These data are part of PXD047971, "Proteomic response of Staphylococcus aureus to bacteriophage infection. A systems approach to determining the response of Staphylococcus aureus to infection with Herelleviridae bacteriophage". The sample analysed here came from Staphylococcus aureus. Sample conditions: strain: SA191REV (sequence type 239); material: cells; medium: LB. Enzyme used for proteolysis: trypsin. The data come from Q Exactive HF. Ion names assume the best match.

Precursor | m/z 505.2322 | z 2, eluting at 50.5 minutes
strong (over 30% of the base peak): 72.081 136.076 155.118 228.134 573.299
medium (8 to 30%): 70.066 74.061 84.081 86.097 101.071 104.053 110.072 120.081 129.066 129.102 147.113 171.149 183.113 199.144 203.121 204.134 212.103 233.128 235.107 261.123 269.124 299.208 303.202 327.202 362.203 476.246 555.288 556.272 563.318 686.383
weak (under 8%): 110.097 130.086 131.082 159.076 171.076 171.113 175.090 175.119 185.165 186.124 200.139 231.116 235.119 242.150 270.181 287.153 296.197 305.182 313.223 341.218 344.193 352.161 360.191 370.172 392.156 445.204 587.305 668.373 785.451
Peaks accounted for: y1 175.119, a2 235.107, imm V 72.081, imm T 74.061, imm Q 101.071, imm F 120.081
Top candidate: DFDVETQR [60%]
Precursor neutral mass: 1008.450 Da